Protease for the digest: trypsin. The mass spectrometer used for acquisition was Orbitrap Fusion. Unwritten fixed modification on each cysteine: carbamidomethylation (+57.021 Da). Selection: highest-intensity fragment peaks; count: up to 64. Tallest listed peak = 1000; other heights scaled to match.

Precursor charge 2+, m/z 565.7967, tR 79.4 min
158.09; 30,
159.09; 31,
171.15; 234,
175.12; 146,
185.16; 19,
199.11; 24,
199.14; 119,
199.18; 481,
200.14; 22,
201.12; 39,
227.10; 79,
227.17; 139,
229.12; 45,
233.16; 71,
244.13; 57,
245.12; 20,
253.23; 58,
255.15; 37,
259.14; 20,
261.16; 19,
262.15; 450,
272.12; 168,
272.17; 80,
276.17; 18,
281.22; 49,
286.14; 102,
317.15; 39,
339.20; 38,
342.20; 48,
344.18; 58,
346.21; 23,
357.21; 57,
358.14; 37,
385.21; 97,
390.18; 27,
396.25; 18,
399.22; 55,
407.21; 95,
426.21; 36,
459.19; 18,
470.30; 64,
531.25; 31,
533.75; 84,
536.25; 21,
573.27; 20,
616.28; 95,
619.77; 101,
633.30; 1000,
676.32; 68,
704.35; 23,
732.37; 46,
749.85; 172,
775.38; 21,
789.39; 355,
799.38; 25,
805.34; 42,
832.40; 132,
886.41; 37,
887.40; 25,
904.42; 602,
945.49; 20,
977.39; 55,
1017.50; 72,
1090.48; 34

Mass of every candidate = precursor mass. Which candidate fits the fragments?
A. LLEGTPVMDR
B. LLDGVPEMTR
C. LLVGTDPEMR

Which one? B, LLDGVPEMTR.

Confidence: 99%
Assigned peaks:
633.30 → y5
904.42 → y8
199.18 → a2
789.39 → y7
272.12 → internal DGV
175.12 → y1
227.17 → b2
286.14 → internal LDG
385.21 → internal LDGV
407.21 → y3
616.28 → y5-NH3
227.10 → internal PE
1017.50 → y9
399.22 → b4
342.20 → b3
732.37 → y6
229.12 → internal LD
201.12 → internal LD-CO
317.15 → y5++
358.14 → internal PEM
886.41 → y8-H2O
158.09 → y1-NH3
390.18 → y3-NH3
887.40 → y8-NH3
199.11 → internal PE-CO
536.25 → y4
259.14 → y2-NH3
276.17 → y2
459.19 → internal PEMT